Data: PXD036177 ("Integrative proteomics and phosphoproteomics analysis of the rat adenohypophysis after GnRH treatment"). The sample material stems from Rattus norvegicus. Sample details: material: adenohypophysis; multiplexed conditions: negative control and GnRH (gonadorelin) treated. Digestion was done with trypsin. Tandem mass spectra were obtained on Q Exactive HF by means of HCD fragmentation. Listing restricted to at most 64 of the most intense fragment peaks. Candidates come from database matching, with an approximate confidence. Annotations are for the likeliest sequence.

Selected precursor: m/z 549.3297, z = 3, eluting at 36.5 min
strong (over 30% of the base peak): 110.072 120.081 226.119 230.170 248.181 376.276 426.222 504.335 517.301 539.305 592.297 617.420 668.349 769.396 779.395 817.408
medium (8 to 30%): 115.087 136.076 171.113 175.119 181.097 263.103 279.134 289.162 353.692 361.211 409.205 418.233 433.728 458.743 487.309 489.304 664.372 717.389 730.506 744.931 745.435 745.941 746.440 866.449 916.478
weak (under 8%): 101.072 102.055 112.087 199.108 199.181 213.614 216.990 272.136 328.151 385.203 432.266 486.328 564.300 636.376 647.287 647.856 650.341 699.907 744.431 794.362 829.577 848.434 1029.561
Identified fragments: 376.276 (y1 +K[TMT6plex]), 504.335 (y2 +Q), 617.420 (y3 +I), 730.506 (y4 +L), 829.577 (y5 +V), 432.266 (b2 +[TMT6plex]-TT), 592.297 (b3 +C[Carbamidomethyl]), 817.408 (b5 +PQ), 916.478 (b6 +V), 1029.561 (b7 +L), 486.328 (y2-H2O), 487.309 (y2-NH3), 564.300 (a3), 101.072 (Imm-Q), 230.170 (cleaved tag)
Candidate: [TMT6plex]-TTC[Carbamidomethyl]PQVLIQK[TMT6plex]
Est. probability: 0.99
Modified residues: a TMT 6/10/11-plex tag on the N-terminus, carbamidomethylation on C3 and a TMT 6/10/11-plex tag on K10
Elemental formula: C67[13C]8H130N16[15N]2O20S
Calculated mass: 1644.9639 Da
Share of listed intensity explained: 29%
Bond coverage: 7 of 9
Measured neutral mass: 1644.967 Da